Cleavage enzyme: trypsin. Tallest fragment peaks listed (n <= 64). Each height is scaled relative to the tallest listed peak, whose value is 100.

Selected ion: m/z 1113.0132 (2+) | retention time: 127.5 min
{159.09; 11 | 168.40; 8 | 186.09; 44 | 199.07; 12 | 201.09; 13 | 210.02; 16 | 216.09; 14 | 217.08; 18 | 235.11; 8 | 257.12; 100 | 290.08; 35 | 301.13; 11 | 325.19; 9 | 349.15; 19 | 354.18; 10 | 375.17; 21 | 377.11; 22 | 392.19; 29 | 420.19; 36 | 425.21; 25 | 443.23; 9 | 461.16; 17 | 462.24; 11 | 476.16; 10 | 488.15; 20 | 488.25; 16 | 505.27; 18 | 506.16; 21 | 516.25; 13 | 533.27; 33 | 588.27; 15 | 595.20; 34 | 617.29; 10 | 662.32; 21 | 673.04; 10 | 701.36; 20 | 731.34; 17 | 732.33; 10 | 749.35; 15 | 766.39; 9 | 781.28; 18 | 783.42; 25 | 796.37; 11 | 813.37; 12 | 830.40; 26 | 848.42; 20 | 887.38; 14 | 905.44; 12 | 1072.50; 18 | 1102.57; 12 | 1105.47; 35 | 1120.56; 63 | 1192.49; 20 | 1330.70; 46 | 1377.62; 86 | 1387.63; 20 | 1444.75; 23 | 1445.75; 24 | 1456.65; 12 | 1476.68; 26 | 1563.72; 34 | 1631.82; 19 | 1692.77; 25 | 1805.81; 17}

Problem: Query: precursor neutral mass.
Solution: Using (m/z − 1.00728) × 2, the mass is 2224.012 Da.

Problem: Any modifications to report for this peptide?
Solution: Yes: carbamidomethylation on C16.

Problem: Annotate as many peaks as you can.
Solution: 595.20 y5; 781.28 y6 +W; 1105.47 y9 +PIN; 1192.49 y10 +S; 1377.62 y12 +GK; 1476.68 y13 +V; 1563.72 y14 +S; 1692.77 y15 +E; 186.09 b2 +AN; 257.12 b3 +A; 420.19 b4 +Y; 533.27 b5 +L; 662.32 b6 +E; 749.35 b7 +S; 848.42 b8 +V; 905.44 b9 +G; 1120.56 b11 +KS; 1330.70 b13 +PI; 1444.75 b14 +N; 201.09 y2-H2O; 516.25 b5-NH3; 731.34 b7-H2O; 732.33 b7-NH3; 830.40 b8-H2O; 1102.57 b11-H2O; 392.19 a4; 505.27 a5; 199.07 int ES-H2O; 217.08 int ES; 235.11 int AY; 290.08 int C(+57.02)E; 301.13 int NW; 325.19 int PIN; 349.15 int NAY; 377.11 int C(+57.02)ES; 461.16 int NWC(+57.02); 462.24 int NAYL; 476.16 int WC(+57.02)E; 506.16 int C(+57.02)ESE; 159.09 immonium W; 1445.75 b14 iso1

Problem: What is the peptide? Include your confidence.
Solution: ANAYLESVGKSPINWC(+57.02)ESEA
Conf.: very high, 99%

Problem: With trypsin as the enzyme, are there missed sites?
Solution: Cleavage did not occur after K10; the total is 1.